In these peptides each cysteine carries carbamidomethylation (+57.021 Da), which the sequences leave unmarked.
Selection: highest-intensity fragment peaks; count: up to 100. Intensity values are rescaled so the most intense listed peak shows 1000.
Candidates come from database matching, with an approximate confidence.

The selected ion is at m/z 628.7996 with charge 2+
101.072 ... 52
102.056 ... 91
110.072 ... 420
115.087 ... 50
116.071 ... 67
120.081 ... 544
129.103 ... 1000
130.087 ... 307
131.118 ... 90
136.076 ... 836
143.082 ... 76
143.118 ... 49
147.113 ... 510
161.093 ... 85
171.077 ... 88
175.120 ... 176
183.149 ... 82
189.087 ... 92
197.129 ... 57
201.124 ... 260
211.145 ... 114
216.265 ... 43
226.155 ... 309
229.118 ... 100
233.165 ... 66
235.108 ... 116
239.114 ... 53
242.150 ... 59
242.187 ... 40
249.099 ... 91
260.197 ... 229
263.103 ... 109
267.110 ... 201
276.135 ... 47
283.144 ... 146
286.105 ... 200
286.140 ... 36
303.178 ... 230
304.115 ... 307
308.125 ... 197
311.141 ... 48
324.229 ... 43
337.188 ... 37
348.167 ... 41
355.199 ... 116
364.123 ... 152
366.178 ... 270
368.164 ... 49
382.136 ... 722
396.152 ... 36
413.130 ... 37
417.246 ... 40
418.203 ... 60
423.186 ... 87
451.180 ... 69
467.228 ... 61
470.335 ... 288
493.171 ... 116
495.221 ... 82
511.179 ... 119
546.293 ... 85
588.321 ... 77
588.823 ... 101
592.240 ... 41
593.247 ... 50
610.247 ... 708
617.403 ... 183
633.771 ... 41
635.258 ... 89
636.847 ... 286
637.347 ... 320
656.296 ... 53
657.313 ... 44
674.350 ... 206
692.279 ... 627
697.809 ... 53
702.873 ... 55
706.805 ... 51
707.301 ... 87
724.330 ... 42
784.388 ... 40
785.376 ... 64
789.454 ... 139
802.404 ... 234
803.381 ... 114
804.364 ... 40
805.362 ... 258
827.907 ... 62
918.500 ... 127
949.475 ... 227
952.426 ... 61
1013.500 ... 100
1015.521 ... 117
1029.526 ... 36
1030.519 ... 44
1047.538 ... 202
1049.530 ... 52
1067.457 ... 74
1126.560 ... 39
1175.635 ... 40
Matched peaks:
ion	m/z
y(1)	175.120
y(3)	417.246
y(4)	546.293
y(5)	674.350
y(6)	802.404
y(7)	949.475
b(3)	308.125
y(5)-NH3	657.313
y(6)-H2O	784.388
y(6)-NH3	785.376
immonium Q	101.072
immonium E	102.056
immonium F	120.081
immonium Y	136.076
ID: SGYFQQEIER
How sure: 95%
Also possible: none in contention
Molecular formula: C55H81N15O19
Monoisotopic mass: 1255.5833 Da
Mass error: +1.1 ppm
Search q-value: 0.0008
Protein: Photosystem II CP47 reaction center protein (psbB, D1J718)
Residues: 278-287
Taxon: Ectocarpus siliculosus
Observed mass: 1255.585 Da

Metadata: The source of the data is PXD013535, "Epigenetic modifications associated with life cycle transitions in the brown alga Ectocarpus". The sample under study is from Ectocarpus siliculosus. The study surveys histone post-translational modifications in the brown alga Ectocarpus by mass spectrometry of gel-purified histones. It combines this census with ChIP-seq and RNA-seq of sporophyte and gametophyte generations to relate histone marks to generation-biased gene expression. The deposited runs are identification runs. Sample conditions: strain: Ec32; material: histones from isolated nuclei; extract: acid-extracted histones, SDS-PAGE gel band, protease digest. Proteins were proteolysed with trypsin. The peptide ions were fragmented by HCD; the mass spectrometer was Q Exactive HF-X.